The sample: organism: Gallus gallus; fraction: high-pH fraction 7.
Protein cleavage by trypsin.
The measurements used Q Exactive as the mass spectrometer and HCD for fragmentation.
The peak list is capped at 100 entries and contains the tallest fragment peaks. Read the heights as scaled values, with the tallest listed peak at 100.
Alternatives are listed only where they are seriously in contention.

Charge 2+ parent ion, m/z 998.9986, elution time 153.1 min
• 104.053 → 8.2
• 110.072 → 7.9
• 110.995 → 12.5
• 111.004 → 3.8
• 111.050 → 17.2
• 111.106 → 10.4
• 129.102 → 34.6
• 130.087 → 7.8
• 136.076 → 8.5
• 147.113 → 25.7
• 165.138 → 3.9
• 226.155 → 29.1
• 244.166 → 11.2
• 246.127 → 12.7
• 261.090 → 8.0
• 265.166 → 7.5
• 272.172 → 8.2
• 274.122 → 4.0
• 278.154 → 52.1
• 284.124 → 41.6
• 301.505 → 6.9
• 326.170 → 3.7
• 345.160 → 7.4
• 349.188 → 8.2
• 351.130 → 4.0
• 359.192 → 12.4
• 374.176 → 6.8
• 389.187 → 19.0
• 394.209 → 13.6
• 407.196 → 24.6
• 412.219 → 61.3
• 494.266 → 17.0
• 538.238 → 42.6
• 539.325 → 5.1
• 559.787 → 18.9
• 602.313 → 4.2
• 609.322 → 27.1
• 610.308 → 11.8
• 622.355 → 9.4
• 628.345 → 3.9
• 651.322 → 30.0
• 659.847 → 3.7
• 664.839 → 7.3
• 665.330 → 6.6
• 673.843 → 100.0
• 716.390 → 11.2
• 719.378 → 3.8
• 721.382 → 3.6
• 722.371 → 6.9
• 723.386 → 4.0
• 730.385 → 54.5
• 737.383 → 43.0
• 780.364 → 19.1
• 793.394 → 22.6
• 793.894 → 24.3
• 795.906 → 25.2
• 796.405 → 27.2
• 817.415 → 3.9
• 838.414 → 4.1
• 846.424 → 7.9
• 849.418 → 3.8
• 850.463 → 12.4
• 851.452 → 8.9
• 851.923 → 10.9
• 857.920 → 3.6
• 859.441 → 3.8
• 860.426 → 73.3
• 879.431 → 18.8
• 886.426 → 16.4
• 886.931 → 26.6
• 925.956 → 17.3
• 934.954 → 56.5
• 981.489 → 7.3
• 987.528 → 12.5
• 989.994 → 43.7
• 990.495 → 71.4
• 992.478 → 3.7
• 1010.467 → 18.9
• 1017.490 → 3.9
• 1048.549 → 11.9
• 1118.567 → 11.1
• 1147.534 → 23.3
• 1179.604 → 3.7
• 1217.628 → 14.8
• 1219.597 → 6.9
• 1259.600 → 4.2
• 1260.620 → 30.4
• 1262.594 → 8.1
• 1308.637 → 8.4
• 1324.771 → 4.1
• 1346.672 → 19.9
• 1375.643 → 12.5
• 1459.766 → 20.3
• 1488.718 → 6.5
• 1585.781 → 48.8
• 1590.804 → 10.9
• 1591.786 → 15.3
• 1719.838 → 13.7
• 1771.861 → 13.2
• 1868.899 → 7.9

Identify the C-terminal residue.
Lysine, K.

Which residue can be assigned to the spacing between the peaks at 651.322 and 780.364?
A difference of 129.042 is observed; it matches glutamate (E), residue mass 129.043.

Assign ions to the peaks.
147.11 [y1]; 278.15 [y2]; 407.20 [y3]; 538.24 [y4]; 651.32 [y5]; 780.36 [y6]; 879.43 [y7]; 1010.47 [y8]; 1147.53 [y9]; 1260.62 [y10]; 1375.64 [y11]; 1488.72 [y12]; 1585.78 [y13]; 793.39 [y13(2+)]; 857.92 [y14(2+)]; 886.43 [y15(2+)]; 1868.90 [y16]; 934.95 [y16(2+)]; 226.16 [b2]; 412.22 [b4]; 622.36 [b6]; 737.38 [b7]; 850.46 [b8]; 987.53 [b9]; 494.27 [b9(2+)]; 1118.57 [b10]; 559.79 [b10(2+)]; 1217.63 [b11]; 609.32 [b11(2+)]; 1346.67 [b12]; 673.84 [b12(2+)]; 1459.77 [b13]; 730.39 [b13(2+)]; 1590.80 [b14]; 795.91 [b14(2+)]; 1719.84 [b15]; 860.43 [b15(2+)]; 925.96 [b16(2+)]; 129.10 [y1-18]; 130.09 [y1-17]; 389.19 [y3-18]; 265.17 [b3-18]; 394.21 [b4-18]; 719.38 [b7-18]; 664.84 [b12-18(2+)]; 665.33 [b12-17(2+)]; 721.38 [b13-18(2+)]; 989.99 [precursor-18(2+)]; 990.50 [precursor-17(2+)]; 261.09 [int ME]; 284.12 [int PGE]; 326.17 [int PID]; 374.18 [int EIM]; 104.05 [immonium M]; 110.07 [immonium H]; 793.89 [y13(2+) iso1]; 796.41 [b14(2+) iso1]; 886.93 [y15(2+) iso1]

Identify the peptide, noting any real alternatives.
* KPGEPIDLHMVEIMEMK: confident

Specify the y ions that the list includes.
y1, y2, y3, y4, y5, y6, y7, y8, y9, y10, y11, y12, y13, y14, y15 and y16.

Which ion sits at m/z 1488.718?
m/z 1488.718: y12, the last 12 residues (IDLHMVEIMEMK), charge 1+.